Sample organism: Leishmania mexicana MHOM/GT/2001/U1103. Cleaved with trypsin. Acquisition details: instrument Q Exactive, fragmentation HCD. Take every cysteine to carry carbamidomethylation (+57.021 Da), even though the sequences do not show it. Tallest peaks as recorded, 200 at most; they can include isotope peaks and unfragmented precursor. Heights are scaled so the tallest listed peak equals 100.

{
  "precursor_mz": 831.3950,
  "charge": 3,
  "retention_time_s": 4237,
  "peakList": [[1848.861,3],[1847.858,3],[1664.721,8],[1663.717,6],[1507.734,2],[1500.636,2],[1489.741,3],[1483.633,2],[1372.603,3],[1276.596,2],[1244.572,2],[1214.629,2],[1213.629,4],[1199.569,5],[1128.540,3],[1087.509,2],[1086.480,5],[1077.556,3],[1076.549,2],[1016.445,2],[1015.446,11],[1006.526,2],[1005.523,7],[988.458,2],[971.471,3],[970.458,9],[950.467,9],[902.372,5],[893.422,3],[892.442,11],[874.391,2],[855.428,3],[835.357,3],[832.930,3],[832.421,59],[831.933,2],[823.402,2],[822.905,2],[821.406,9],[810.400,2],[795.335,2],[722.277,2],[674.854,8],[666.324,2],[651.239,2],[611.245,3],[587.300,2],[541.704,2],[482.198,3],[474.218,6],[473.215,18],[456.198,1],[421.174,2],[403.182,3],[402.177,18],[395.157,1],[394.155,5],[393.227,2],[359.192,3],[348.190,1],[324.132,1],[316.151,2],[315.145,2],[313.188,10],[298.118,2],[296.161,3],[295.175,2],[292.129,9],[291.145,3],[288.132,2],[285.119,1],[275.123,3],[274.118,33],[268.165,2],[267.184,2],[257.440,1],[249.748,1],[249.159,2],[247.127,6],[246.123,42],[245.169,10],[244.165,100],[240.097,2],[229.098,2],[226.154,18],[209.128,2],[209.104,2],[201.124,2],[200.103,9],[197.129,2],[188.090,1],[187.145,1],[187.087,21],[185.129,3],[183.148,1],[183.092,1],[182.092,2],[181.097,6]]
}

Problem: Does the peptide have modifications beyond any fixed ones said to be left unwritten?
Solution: None.

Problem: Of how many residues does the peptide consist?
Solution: Length: 22 residues.

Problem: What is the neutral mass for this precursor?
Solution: Evaluating 3 × (m/z − 1.00728) gives 2491.163 Da.

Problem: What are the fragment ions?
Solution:
  244.165 y2 +PK
  359.192 y3 +D
  587.300 y5 +LD
  821.406 y7 +SF
  892.442 y8 +A
  1005.523 y9 +I
  1076.549 y10 +A
  1213.629 y11 +H
  274.118 b2 +SW
  402.177 b3 +Q
  473.215 b4 +A
  226.154 y2-H2O
  229.098 y4-NH3^2+
  988.458 b8-H2O
  246.123 a2
  185.129 internal AI
  200.103 internal QA
  209.104 internal HA
  292.129 internal YQ
  313.188 internal QAI
  315.145 internal WQ
  324.132 internal DHA
  348.190 internal AIY
  393.227 internal HAIA
  421.174 internal YQE
  245.169 y2 13C
  247.127 a2 13C
  275.123 b2 13C
  403.182 b3 13C
  474.218 b4 13C
  1006.526 y9 13C
  1077.556 y10 13C
  1214.629 y11 13C

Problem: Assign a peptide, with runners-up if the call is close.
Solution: SWQAIYQEGTDHAIASFLDDPK
Posterior probability: 0.99
Also possible: none close